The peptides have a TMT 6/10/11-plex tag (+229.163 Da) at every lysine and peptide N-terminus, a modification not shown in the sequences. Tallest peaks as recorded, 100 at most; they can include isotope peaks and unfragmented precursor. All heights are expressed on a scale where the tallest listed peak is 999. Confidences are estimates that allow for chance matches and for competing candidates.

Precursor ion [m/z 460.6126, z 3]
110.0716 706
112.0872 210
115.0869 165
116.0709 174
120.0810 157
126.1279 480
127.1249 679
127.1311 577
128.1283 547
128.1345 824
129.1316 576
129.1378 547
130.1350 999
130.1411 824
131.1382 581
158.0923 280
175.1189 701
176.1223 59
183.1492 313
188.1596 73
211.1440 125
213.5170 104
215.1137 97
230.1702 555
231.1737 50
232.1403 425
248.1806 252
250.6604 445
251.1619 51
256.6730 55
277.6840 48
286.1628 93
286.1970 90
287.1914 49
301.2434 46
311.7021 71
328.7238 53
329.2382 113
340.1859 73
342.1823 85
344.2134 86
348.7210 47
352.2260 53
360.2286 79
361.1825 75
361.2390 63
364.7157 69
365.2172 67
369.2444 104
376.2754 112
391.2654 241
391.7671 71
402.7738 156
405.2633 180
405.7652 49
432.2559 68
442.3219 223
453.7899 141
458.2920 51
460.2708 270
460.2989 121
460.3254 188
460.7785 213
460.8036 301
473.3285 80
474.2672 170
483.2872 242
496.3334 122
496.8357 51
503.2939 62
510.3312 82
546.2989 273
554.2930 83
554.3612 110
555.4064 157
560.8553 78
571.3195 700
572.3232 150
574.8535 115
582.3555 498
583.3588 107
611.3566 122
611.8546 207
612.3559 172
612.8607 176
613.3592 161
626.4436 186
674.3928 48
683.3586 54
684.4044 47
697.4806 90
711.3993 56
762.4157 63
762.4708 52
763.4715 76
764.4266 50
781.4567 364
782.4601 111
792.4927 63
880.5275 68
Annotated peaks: 175.1189 y(1) +R, 232.1403 y(2) +G, 361.1825 y(3) +E, 474.2672 y(4) +I, 571.3195 y(5) +P, 286.1628 y(5)++, 684.4044 y(6) +L, 781.4567 y(7) +P, 880.5275 y(8) +V, 365.2172 y(10)+++ +GR, 287.1914 b(1) +G, 344.2134 b(2) +G, 250.6604 b(3)++ +R, 348.7210 b(5)++ +VP, 405.2633 b(6)++ +L, 453.7899 b(7)++ +P, 510.3312 b(8)++ +I, 574.8535 b(9)++ +E, 158.0923 y(1)-NH3, 215.1137 y(2)-NH3, 554.2930 y(5)-NH3, 764.4266 y(7)-NH3, 432.2559 y(8)-NH3++, 483.2872 b(3)-NH3, 582.3555 b(4)-NH3, 792.4927 b(6)-NH3, 183.1492 internal-PL-CO, 211.1440 internal-PL, 340.1859 internal-PIE, 112.0872 R-NH3 immonium, 230.1702 cleaved tag, 126.1279 reporter ion, 127.1249 reporter ion, 127.1311 reporter ion, 128.1283 reporter ion, 128.1345 reporter ion, 129.1316 reporter ion, 129.1378 reporter ion, 130.1350 reporter ion, 130.1411 reporter ion, 131.1382 reporter ion, 176.1223 y(1) isotope, 231.1737 cleaved tag isotope, 251.1619 b(3)++ isotope, 405.7652 b(6)++ isotope, 572.3232 y(5) isotope, 583.3588 b(4)-NH3 isotope, 782.4601 y(7) isotope
Candidates, best first:
- GGRVPLPIEGR | 0.99
Mass error: -6.4 ppm
Explained intensity: 67%
Bond coverage: 10 of 10
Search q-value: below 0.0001
From protein: Sarcoglycan alpha (SGCA, F6ZS51)
Species: Equus caballus
Likely also present: VLIAAHGNSLR/3 at m/z 460.61, with 442.3219 b(2), 546.2989 y(5), 555.4064 b(3), 626.4436 b(4), 683.3586 y(6), 697.4806 b(5)

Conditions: The sample is from Equus caballus. The sample: strain: Warmblood; material: gluteus medius muscle; mixed groups: myofibrillar myopathy and control horses in one TMT10 set; extract: RIPA buffer protein extract, tryptic peptides. Digestion enzyme: trypsin. Measurements were performed with Q Exactive HF as the instrument.